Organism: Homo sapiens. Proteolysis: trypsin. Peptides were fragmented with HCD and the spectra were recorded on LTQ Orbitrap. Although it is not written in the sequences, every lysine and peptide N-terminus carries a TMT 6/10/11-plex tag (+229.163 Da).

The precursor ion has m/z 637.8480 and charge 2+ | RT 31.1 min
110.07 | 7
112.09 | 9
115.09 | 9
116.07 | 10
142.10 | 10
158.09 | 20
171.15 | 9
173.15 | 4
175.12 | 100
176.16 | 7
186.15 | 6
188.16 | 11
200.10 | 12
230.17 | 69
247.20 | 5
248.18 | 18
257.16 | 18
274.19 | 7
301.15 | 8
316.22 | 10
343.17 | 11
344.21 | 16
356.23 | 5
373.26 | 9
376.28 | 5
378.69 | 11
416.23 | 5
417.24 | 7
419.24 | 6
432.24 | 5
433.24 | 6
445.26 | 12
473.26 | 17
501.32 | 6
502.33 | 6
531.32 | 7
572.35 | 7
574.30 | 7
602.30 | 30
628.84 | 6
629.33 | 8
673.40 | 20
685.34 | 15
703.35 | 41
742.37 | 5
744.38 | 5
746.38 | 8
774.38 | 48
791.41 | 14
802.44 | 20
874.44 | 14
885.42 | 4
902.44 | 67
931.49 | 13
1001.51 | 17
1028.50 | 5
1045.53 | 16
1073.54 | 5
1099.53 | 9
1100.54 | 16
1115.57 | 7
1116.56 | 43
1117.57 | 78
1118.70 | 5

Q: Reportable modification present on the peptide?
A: No.

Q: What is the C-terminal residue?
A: R = arginine.

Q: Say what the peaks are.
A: 175.12 [y1], 274.19 [y2], 373.26 [y3], 501.32 [y4], 572.35 [y5], 673.40 [y6], 802.44 [y7], 931.49 [y8], 344.21 [b1], 473.26 [b2], 602.30 [b3], 703.35 [b4], 774.38 [b5], 902.44 [b6], 1001.51 [b7], 158.09 [y1-NH3], 257.16 [y2-NH3], 356.23 [y3-NH3], 685.34 [b4-H2O], 885.42 [b6-NH3], 316.22 [a1], 445.26 [a2], 574.30 [a3], 746.38 [a5], 874.44 [a6], 628.84 [p-H2O^2], 629.33 [p-NH3^2], 200.10 [internal AQ], 301.15 [internal TAQ], 112.09 [Imm-R-NH3], 230.17 [cleaved tag]

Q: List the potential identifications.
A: NEETAQVVR [secure]